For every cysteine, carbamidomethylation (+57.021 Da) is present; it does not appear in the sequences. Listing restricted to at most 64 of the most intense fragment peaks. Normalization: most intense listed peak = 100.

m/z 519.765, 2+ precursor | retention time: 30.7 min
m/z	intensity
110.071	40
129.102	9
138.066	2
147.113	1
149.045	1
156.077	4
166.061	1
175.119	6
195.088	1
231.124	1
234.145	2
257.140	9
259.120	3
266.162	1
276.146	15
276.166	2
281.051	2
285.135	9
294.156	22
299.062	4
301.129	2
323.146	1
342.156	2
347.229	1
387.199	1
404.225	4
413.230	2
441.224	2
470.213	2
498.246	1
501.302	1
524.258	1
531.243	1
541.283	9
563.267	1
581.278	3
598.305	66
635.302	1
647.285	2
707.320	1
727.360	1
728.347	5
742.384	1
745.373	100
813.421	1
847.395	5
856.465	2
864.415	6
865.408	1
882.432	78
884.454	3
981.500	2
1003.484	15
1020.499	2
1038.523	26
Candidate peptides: {"GVHFGHQTR": "very high, 99%"}
Chemical formula: C45H67N17O12
Monoisotopic mass: 1037.5155 Da
Explained intensity: 88%
Observed mass: 1037.515 Da
Assigned peaks: 175.12: y1+, 276.17: y2+, 404.23: y3+, 541.28: y4+, 598.31: y5+, 745.37: y6+, 882.43: y7+, 981.50: y8+, 294.16: b3+, 441.22: b4+, 498.25: b5+, 635.30: b6+, 864.42: b8+, 387.20: y3-NH3+, 524.26: y4-NH3+, 581.28: y5-NH3+, 727.36: y6-H2O+, 728.35: y6-NH3+, 865.41: y7-NH3+, 276.15: b3-H2O+, 129.10: a2+, 266.16: a3+, 413.23: a4+, 1038.52: precursor+, 195.09: internal GH, 257.14: internal HF-CO, 285.14: internal HF, 323.15: internal GHQ, 342.16: internal HFG, 470.21: internal FGHQ, 110.07: immonium H

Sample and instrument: Digested with trypsin. MS/MS acquired on Orbitrap Exploris 480.